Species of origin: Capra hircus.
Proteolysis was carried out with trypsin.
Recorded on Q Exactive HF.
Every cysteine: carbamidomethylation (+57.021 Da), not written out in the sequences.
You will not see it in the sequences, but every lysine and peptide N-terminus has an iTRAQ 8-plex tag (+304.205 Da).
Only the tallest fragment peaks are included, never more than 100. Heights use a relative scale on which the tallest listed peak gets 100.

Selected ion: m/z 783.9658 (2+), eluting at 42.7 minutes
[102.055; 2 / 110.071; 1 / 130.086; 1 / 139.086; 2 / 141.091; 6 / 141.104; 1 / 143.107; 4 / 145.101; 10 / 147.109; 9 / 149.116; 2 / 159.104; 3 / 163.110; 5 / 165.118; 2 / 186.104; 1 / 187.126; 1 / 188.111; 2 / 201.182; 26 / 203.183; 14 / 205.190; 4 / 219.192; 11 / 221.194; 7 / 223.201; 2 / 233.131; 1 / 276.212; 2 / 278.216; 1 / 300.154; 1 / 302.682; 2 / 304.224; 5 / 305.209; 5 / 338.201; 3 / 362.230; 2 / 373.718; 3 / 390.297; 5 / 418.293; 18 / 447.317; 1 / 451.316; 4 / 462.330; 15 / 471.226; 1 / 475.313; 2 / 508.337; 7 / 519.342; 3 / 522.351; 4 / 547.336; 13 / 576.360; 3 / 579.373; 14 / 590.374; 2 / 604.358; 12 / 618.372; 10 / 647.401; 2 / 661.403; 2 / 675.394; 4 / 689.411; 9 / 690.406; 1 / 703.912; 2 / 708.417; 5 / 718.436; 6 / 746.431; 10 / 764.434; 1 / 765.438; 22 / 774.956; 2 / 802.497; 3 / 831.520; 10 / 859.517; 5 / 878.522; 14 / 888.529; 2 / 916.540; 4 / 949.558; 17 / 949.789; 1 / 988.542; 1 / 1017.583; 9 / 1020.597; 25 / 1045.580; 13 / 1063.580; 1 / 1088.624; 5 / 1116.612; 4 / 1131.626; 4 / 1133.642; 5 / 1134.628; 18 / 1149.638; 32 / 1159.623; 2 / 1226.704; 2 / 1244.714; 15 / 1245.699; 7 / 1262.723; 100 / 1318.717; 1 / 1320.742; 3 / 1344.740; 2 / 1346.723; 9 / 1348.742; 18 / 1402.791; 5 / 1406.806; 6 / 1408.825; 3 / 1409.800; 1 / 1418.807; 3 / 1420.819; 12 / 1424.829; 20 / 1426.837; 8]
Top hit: IEAAVAEGAK
Assignment confidence: 99%
Mods: only the fixed ones | Formula: C55[13C]14H119N17[15N]2O21 | Theoretical neutral mass: 1565.9238 Da | Backbone bonds with an ion: 8 of 9 | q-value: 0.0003 | Stretches of unproven order: V5-A6
Peak assignments: [(102.055, "Imm-E"), (300.154, "int VAE"), (305.209, "cleaved tag"), (390.297, "a1"), (418.293, "b1"), (451.316, "y1"), (519.342, "a2"), (522.351, "y2"), (547.336, "b2"), (579.373, "y3"), (590.374, "a3"), (618.372, "b3"), (689.411, "b4"), (690.406, "y4-H2O"), (708.417, "y4"), (774.956, "precursor-H2O++"), (831.520, "a6"), (859.517, "b6"), (878.522, "y6"), (949.558, "y7"), (1017.583, "a8"), (1020.597, "y8"), (1045.580, "b8"), (1088.624, "a9"), (1116.612, "b9"), (1131.626, "y9-H2O"), (1149.638, "y9")]